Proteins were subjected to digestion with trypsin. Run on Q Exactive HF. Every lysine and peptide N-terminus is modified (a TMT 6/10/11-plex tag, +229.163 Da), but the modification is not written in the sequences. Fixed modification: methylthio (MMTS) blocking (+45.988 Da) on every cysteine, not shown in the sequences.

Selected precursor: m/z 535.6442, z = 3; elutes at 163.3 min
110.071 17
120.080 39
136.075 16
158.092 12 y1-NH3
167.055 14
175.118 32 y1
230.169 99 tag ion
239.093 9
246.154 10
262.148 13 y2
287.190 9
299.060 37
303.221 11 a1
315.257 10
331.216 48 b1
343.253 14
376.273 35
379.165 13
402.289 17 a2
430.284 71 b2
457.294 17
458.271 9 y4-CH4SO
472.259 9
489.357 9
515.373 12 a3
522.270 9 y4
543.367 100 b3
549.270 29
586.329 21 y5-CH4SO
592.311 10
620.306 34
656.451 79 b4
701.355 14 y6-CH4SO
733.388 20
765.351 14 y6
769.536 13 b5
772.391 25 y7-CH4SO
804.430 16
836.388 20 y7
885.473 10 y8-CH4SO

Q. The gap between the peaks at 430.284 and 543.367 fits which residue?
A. The gap equals 113.083 and corresponds to leucine or isoleucine (L/I), which has a residue mass of 113.084.

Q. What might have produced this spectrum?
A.
#1 TVLLLADQM(ox)ISR: 99%

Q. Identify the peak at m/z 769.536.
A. m/z 769.536 is labelled b5, which refers to the first 5 residues (TVLLL), charge 1+.

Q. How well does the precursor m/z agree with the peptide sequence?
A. The error is -3.9 ppm relative to the theoretical m/z of 535.6463.

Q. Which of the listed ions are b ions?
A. b1, b2, b3, b4 and b5.

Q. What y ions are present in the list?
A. y1, y2, y4, y6 and y7.